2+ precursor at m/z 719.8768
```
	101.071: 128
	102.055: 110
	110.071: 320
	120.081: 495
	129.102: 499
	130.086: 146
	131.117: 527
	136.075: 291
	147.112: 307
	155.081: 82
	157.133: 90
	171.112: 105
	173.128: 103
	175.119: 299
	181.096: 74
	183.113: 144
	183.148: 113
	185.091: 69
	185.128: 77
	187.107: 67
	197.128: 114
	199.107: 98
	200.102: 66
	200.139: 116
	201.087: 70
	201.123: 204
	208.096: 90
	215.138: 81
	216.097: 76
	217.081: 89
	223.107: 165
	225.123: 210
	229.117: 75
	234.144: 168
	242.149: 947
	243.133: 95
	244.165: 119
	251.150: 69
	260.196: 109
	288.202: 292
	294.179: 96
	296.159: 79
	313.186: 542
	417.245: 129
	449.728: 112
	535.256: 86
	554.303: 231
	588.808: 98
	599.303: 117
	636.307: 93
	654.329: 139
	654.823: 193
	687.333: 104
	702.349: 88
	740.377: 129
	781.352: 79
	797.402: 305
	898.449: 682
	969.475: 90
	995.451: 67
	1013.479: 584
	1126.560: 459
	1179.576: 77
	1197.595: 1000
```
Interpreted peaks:
y1 +R	175.12
y2 +L	288.20
y3 +E	417.25
y4 +H	554.30
y5 +W	740.38
y6 +G	797.40
y7 +T	898.45
y7++	449.73
y8 +D	1013.48
y9 +L	1126.56
y10 +A	1197.60
y10++	599.30
b2 +LQ	242.15
b3 +A	313.19
y10-H2O	1179.58
y11-H2O++	654.33
y11-NH3++	654.82
b2-NH3	225.12
b3-NH3	296.16
internal-AL-CO	157.13
internal-AL	185.13
internal-QA	200.10
internal-LD-CO	201.12
internal-EL-CO	215.14
internal-DT	217.08
internal-LD	229.12
internal-EL	243.13
Imm-Q	101.07
Imm-E	102.06
Imm-H	110.07
Putative IDs: {"LQALDTGWHELR": 0.99}
Mods: none
Theoretical neutral mass: 1437.7365 Da
Intensity explained: 61%
Bonds covered: 10 of 11
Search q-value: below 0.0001
Neutral mass: 1437.739 Da

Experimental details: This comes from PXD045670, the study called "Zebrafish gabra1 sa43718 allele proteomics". The sample originates from Danio rerio. Recorded for this sample: material: whole brain homogenate. Digestion enzyme: trypsin. Note that the instrument was Q Exactive.